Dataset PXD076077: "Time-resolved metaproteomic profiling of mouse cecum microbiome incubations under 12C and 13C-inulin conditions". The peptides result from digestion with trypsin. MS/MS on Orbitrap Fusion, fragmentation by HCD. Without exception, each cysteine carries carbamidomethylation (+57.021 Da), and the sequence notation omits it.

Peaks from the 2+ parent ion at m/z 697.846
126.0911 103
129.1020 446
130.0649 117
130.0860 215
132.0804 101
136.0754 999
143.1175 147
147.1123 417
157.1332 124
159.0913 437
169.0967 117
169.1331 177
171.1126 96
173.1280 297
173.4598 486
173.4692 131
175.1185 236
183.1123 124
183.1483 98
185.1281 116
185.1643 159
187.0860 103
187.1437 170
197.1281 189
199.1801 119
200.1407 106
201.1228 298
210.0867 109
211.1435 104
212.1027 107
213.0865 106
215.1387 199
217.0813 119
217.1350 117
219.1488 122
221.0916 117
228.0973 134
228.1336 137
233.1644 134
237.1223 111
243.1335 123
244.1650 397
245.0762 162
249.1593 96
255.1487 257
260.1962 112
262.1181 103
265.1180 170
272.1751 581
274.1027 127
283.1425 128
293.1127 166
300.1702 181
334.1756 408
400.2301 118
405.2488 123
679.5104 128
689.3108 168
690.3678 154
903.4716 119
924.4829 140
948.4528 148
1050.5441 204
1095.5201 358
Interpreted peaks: 272.18 a2, 129.10 y1-H2O, 159.09 imm(W), 147.11 y1, 1095.52 y10, 130.09 y1-NH3, 300.17 b2, 948.45 y9
Peptide candidates:
1. WLFGTANGWQSK (0.90)
Mods: none | Elemental formula: C66H91N17O17 | Calculated monoisotopic mass: 1393.6779 Da | Share of listed intensity explained: 22% | Backbone bonds with an ion: 3 of 11 | Order not shown by the fragments: W1-L2, G4-S11